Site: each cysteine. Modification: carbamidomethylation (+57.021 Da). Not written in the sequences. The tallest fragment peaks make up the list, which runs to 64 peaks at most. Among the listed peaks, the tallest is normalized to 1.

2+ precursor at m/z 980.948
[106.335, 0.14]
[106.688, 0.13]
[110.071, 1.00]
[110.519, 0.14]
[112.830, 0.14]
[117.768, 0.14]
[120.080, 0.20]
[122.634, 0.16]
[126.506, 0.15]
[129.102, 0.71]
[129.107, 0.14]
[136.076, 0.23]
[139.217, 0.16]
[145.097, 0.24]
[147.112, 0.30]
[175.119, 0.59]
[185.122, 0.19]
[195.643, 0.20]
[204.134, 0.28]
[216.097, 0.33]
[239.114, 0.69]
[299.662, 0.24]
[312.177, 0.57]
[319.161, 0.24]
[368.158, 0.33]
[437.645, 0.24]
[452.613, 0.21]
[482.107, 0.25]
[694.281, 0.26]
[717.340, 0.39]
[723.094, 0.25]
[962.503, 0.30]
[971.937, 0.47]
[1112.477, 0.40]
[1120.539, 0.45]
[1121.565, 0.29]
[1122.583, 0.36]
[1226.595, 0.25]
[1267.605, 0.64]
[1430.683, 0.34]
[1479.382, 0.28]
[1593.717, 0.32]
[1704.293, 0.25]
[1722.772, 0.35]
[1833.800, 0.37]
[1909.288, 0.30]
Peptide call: HTEYYFSSLTYAGEHR [probable, 90%]
Mods: none
Matched intensity: 44%
Bond coverage: 7 of 15
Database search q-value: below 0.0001
Residues the ladder does not order: H1-T2, S7-E14
Peak annotations:
[106.335, 0.14] "?"
[106.688, 0.13] "?"
[110.071, 1.00] "H immonium"
[110.519, 0.14] "?"
[112.830, 0.14] "?"
[117.768, 0.14] "?"
[120.080, 0.20] "F immonium"
[122.634, 0.16] "?"
[126.506, 0.15] "?"
[129.102, 0.71] "?"
[129.107, 0.14] "?"
[136.076, 0.23] "Y immonium"
[139.217, 0.16] "?"
[145.097, 0.24] "?"
[147.112, 0.30] "?"
[175.119, 0.59] "y1"
[185.122, 0.19] "?"
[195.643, 0.20] "?"
[204.134, 0.28] "?"
[216.097, 0.33] "?"
[239.114, 0.69] "b2"
[299.662, 0.24] "?"
[312.177, 0.57] "y2"
[319.161, 0.24] "?"
[368.158, 0.33] "b3"
[437.645, 0.24] "?"
[452.613, 0.21] "?"
[482.107, 0.25] "?"
[694.281, 0.26] "b5"
[717.340, 0.39] "?"
[723.094, 0.25] "?"
[962.503, 0.30] "?"
[971.937, 0.47] "parent-H2O²⁺"
[1112.477, 0.40] "?"
[1120.539, 0.45] "y10"
[1121.565, 0.29] "?"
[1122.583, 0.36] "?"
[1226.595, 0.25] "?"
[1267.605, 0.64] "y11"
[1430.683, 0.34] "y12"
[1479.382, 0.28] "?"
[1593.717, 0.32] "y13"
[1704.293, 0.25] "?"
[1722.772, 0.35] "y14"
[1833.800, 0.37] "?"
[1909.288, 0.30] "?"

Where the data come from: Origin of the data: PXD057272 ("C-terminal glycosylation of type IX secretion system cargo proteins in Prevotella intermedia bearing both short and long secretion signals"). The sample was obtained from Prevotella intermedia ATCC 25611 = DSM 20706. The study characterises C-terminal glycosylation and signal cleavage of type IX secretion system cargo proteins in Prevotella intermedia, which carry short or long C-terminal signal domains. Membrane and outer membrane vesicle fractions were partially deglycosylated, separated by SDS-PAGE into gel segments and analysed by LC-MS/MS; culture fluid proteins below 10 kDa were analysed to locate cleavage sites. The sample: strain: ATCC 25611; medium: brain-heart infusion and tryptic soy broth with hemin, vitamin K and cysteine; time: 24 h growth. Proteolysis was carried out with trypsin. The experiment used Orbitrap Fusion Lumos as its mass spectrometer.